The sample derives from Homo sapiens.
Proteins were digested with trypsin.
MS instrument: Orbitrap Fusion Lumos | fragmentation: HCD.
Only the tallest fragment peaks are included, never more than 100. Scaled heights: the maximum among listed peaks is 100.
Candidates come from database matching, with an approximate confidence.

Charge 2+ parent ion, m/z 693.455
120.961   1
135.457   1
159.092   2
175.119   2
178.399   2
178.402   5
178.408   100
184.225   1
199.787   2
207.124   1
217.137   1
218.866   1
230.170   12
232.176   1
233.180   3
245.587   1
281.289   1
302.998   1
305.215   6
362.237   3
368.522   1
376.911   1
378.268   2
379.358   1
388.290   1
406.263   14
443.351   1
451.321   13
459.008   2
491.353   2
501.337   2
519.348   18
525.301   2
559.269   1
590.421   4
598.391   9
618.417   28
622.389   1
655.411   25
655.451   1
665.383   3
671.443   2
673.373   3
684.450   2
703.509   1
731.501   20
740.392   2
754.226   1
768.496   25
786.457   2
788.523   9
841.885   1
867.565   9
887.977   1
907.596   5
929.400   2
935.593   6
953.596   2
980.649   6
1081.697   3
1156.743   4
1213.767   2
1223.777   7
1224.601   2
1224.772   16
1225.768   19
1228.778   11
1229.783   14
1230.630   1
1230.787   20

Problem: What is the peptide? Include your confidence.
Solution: (tmtpro)-TLVLGFK(tmtpro)
Reliability: 0.99

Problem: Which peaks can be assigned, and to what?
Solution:
451.321: y1
598.391: y2
655.411: y3
768.496: y4
867.565: y5
980.649: y6
406.263: b1
519.348: b2
618.417: b3
731.501: b4
788.523: b5
935.593: b6
501.337: b2-H2O
378.268: a1
491.353: a2
590.421: a3
703.509: a4
907.596: a6
684.450: precursor-H2O²⁺
305.215: intact tag

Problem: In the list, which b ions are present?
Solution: b1, b2, b3, b4, b5 and b6.

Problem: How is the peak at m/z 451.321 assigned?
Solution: Assignment for m/z 451.321: y1, i.e. the last residue (K), charge 1+.

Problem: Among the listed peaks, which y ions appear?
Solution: y1, y2, y3, y4, y5 and y6.